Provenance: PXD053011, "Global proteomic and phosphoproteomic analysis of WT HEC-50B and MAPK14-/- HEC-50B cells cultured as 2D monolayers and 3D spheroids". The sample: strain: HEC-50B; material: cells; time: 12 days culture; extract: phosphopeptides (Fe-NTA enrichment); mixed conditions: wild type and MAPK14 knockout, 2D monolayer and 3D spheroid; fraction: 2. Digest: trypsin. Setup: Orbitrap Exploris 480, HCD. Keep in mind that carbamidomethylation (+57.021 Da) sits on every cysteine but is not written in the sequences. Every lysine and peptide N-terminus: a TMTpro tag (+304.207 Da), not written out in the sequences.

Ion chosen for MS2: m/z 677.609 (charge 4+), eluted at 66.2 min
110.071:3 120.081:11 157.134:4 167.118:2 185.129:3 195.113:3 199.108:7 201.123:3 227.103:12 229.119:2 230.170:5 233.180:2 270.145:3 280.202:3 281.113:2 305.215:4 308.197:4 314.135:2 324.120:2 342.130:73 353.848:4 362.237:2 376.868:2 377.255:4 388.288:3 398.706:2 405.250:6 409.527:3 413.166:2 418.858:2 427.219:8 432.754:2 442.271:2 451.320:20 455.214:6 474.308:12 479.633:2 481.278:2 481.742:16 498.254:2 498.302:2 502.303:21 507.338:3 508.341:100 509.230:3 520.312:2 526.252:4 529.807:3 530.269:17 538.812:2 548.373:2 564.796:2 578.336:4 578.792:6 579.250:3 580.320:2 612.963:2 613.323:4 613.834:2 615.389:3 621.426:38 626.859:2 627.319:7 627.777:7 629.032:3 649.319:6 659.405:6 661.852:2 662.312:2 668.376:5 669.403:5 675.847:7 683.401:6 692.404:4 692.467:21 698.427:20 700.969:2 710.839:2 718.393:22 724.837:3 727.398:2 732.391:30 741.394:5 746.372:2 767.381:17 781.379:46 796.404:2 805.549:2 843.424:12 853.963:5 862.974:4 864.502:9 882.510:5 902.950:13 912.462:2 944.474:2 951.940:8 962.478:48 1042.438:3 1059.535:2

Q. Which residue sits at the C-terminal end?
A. Lysine, K.

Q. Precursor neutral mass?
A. 2706.407 Da, i.e. (m/z − 1.00728) × 4.

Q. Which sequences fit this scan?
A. GPRT(+79.97)PS(+79.97)PPPPIPEDIALGK (very high, 99%)

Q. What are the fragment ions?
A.
451.320  y1
508.341  y2
621.426  y3
692.467  y4
805.549  y5
362.237  b1
615.389  b3
308.197  b3^2
796.404  b4
398.706  b4^2
724.837  b10^2
781.379  b11^2
951.940  b14^2
698.427  b4-H3PO4
962.478  b6-H3PO4
1042.438  b6-H2O
481.742  b6-H3PO4^2
1059.535  b7-H3PO4
530.269  b7-H3PO4^2
578.792  b8-H3PO4^2
627.319  b9-H3PO4^2
675.847  b10-H3PO4^2
732.391  b11-H3PO4^2
902.950  b14-H3PO4^2
157.134  internal IA-CO
167.118  internal PP-CO
185.129  internal IA
195.113  internal PP
199.108  internal PE-CO
201.123  internal DI-CO
227.103  internal PE
229.119  internal DI
324.120  internal PED-H2O
342.130  internal PED
405.250  internal PPPI
455.214  internal IPED
502.303  internal PPPPI
526.252  internal PEDIA
649.319  internal PPIPED
305.215  intact tag

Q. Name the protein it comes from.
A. Zinc finger CCCH domain-containing protein 13 (ZC3H13, Q5T200), residues 260 to 278.

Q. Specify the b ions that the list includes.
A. b1, b3, b4, b10, b11 and b14.

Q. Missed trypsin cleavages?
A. Uncut after R3; total 1.